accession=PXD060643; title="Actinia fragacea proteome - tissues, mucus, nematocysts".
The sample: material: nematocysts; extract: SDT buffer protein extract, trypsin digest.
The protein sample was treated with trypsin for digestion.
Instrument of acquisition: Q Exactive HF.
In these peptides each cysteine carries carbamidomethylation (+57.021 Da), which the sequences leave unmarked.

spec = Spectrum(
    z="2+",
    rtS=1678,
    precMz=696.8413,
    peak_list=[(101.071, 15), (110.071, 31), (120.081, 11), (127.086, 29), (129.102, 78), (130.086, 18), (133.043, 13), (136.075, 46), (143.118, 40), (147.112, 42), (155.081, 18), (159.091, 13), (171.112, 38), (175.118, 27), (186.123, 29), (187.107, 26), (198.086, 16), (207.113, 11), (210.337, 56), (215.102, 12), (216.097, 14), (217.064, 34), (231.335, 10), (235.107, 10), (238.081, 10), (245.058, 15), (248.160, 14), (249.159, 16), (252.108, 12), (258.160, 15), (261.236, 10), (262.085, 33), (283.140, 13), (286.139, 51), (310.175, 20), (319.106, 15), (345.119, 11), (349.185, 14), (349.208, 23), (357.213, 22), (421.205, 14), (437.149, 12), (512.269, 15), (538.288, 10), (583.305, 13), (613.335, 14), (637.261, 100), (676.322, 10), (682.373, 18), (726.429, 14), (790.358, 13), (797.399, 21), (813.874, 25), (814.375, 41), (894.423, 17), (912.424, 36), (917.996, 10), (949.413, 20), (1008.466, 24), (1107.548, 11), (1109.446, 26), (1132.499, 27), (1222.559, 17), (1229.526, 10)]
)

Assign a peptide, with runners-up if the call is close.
{"AVDVNGNGQVEYK": "confident"}

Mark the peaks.
y1 = 147.112, y2 = 310.175, y4 = 538.288, y8 = 894.423, y9 = 1008.466, y10 = 1107.548, y11 = 1222.559, b2 = 171.112, b3 = 286.139, y1-H2O = 129.102, y1-NH3 = 130.086, y3-H2O = 421.205, b12-NH3 = 1229.526, a2 = 143.118, imm Q = 101.071, imm Y = 136.075

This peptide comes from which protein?
Calmodulin-like (LOC116300054, A0A6P8IDX1, Actinia tenebrosa), residues 55 to 67.

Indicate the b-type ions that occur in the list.
b2 and b3.

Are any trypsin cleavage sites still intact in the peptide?
Missed cleavages: none.

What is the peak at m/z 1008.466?
Peak at m/z 1008.466, assigned y9: the last 9 residues (NGNGQVEYK), charge 1+.